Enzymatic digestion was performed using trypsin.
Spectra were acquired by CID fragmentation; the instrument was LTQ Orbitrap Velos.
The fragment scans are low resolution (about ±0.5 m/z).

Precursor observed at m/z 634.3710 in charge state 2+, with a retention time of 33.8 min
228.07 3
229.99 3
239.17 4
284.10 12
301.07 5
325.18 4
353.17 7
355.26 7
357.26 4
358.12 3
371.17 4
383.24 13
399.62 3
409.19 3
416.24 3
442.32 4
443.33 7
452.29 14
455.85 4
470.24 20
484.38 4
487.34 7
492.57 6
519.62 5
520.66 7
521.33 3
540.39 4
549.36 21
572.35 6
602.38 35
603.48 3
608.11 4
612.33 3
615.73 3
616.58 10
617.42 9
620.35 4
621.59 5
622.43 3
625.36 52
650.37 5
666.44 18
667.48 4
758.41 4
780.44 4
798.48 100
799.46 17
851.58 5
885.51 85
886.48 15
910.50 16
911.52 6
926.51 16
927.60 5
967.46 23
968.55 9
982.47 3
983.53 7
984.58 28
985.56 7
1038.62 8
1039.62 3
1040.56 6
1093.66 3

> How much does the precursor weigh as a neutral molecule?
The neutral mass is 1266.727 Da, from (m/z − 1.00728) × 2.

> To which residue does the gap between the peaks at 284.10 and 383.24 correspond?
Observed 99.14, residue mass 99.07, matched to valine (V).

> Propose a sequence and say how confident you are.
VAIVSPVPQTTR (prob. 99%)

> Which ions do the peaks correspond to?
284.10: b3; 355.26: a4; 383.24: b4; 442.32: a5; 443.33: y8(2+); 452.29: b5-H2O; 470.24: b5; 487.34: y4-H2O; 549.36: b6-H2O or y10(2+); 602.38: y5; 603.48: y5 13C; 625.36: parent-H2O(2+); 666.44: b7; 667.48: b7 13C; 780.44: y7-H2O; 798.48: y7; 799.46: y7 13C; 885.51: y8; 886.48: y8 13C; 967.46: y9-NH3; 968.55: y9-NH3 13C; 984.58: y9; 985.56: y9 13C; 1093.66: b11